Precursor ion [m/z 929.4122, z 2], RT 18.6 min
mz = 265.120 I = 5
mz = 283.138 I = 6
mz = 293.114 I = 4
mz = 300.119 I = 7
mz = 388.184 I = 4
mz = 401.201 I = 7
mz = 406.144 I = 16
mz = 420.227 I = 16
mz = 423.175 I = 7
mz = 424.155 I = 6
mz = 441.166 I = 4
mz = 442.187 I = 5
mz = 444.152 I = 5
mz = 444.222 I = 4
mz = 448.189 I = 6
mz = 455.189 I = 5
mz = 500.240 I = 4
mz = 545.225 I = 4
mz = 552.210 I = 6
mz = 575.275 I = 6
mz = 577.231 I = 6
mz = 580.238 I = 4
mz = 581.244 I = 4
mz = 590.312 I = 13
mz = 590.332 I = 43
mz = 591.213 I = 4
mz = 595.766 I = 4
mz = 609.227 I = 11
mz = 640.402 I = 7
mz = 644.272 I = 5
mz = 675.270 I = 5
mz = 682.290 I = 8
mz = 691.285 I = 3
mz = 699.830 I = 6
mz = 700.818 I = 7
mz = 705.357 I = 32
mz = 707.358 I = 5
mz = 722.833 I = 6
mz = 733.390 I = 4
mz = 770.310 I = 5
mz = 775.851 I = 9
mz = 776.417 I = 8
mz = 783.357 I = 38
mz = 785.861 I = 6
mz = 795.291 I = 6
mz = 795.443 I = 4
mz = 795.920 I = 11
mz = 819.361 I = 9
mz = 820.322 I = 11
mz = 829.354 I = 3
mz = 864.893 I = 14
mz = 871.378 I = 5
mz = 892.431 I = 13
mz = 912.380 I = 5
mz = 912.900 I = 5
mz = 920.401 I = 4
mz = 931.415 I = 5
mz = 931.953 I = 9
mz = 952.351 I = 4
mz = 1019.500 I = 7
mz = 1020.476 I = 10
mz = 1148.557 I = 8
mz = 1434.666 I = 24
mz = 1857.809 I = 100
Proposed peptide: EYMQGTQEWDGLC[Carbamidomethyl]LK
Assignment confidence: 99%
Molecular formula: C80H120N20O27S2
Calculated mass: 1856.8073 Da
Precursor mass error: +1.4 ppm
Bonds covered: 10 of 14
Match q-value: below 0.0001
Observed mass: 1856.810 Da
What each peak is: {"420.227": "y3+", "590.332": "y5+", "705.357": "y6+", "1020.476": "y8+", "1148.557": "y9+", "1434.666": "y12+", "783.357": "y13++", "864.893": "y14++", "293.114": "b2+", "424.155": "b3+", "552.210": "b4+", "609.227": "b5+", "406.144": "b3-H2O+", "591.213": "b5-H2O+", "820.322": "b7-H2O+", "265.120": "a2+", "920.401": "precursor-H2O++", "1857.809": "precursor+"}

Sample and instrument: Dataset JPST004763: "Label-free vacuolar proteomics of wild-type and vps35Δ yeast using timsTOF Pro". Sample from Saccharomyces cerevisiae. Conditions of this sample: strain: BY4741; material: isolated vacuoles; genotype: vps35 deletion; time: stationary phase. Cleavage enzyme: trypsin. The spectra were recorded on timsTOF Pro.